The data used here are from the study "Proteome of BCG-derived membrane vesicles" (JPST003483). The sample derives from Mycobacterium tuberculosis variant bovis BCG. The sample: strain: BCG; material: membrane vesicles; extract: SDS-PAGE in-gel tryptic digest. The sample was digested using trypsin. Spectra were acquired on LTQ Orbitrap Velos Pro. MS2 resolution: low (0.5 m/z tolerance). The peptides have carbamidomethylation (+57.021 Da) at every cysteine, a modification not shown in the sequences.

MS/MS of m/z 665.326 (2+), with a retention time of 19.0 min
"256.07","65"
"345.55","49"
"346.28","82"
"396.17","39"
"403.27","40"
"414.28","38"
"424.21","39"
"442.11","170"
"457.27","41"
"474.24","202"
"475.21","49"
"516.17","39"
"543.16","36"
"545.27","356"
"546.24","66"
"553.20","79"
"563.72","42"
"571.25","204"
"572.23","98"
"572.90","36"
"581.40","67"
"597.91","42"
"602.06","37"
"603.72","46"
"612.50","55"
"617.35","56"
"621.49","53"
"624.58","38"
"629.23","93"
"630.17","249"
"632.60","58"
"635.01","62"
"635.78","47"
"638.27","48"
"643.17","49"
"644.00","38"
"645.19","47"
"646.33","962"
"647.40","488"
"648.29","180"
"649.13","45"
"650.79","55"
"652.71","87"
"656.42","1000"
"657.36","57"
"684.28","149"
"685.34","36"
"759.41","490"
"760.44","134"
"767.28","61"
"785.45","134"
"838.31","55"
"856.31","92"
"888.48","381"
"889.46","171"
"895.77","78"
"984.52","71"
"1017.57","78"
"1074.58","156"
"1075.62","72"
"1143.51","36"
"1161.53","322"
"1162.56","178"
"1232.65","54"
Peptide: PASGEEITAQNGR (confidence 99%)
Molecular formula: C53H88N18O22
Calculated monoisotopic mass: 1328.6321 Da
Cleavages seen: 10 of 12
Species: Mycobacterium tuberculosis
Precursor neutral mass: 1328.637 Da
Peptide ends: one end was not made by the enzyme
Order not fixed by the main ion series: N11-R13
Ion assignments:
"256.07","65" = b3
"345.55","49" = unassigned
"346.28","82" = y3
"396.17","39" = unassigned
"403.27","40" = unassigned
"414.28","38" = a5
"424.21","39" = b5-H2O
"442.11","170" = b5
"457.27","41" = y4-NH3
"474.24","202" = y4
"475.21","49" = y4 isotope
"516.17","39" = unassigned
"543.16","36" = unassigned
"545.27","356" = y5
"546.24","66" = y5 isotope
"553.20","79" = b6-H2O
"563.72","42" = unassigned
"571.25","204" = b6
"572.23","98" = b6 isotope
"572.90","36" = unassigned
"581.40","67" = y11 2+
"597.91","42" = unassigned
"602.06","37" = unassigned
"603.72","46" = unassigned
"612.50","55" = unassigned
"617.35","56" = unassigned
"621.49","53" = unassigned
"624.58","38" = unassigned
"629.23","93" = y6-NH3
"630.17","249" = unassigned
"632.60","58" = unassigned
"635.01","62" = unassigned
"635.78","47" = unassigned
"638.27","48" = unassigned
"643.17","49" = unassigned
"644.00","38" = unassigned
"645.19","47" = unassigned
"646.33","962" = y6
"647.40","488" = y6 isotope
"648.29","180" = unassigned
"649.13","45" = unassigned
"650.79","55" = unassigned
"652.71","87" = unassigned
"656.42","1000" = prec-H2O 2+
"657.36","57" = unassigned
"684.28","149" = b7
"685.34","36" = b7 isotope
"759.41","490" = y7
"760.44","134" = y7 isotope
"767.28","61" = b8-H2O
"785.45","134" = b8
"838.31","55" = b9-H2O
"856.31","92" = b9
"888.48","381" = y8
"889.46","171" = y8 isotope
"895.77","78" = unassigned
"984.52","71" = b10
"1017.57","78" = y9
"1074.58","156" = y10
"1075.62","72" = y10 isotope
"1143.51","36" = y11-H2O
"1161.53","322" = y11
"1162.56","178" = y11 isotope
"1232.65","54" = y12